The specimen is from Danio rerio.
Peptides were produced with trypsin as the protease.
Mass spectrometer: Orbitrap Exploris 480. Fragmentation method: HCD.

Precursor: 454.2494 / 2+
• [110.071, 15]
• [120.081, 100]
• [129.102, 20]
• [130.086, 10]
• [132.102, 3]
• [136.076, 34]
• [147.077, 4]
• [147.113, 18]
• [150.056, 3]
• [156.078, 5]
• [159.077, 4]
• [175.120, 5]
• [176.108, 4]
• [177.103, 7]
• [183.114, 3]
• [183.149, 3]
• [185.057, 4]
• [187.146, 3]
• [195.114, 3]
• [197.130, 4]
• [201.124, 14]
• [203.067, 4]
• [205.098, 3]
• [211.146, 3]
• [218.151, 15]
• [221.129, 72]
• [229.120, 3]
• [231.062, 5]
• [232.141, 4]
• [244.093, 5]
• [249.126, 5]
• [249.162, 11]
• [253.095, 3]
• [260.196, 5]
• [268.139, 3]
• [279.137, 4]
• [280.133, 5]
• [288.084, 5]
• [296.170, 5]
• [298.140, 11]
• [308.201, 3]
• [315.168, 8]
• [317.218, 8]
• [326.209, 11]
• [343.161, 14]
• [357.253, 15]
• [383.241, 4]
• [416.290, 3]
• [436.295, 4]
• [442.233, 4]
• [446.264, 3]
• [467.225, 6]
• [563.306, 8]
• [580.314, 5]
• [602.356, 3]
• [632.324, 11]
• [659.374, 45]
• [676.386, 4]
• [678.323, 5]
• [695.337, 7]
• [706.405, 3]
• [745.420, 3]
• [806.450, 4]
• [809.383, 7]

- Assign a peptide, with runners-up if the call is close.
  TFGADVVAK
Posterior probability: 99%

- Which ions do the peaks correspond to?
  {"imm(F)": 120.081, "y1-18": 129.102, "y1-17": 130.086, "y1": 147.113, "internal FG-28": 177.103, "y2-17": 201.124, "internal FG": 205.098, "y2": 218.151, "a2": 221.129, "internal GAD": 244.093, "b2": 249.126, "y3": 317.218, "internal GADV": 343.161, "y4": 416.290, "y6": 602.356, "y7": 659.374, "y8": 806.450}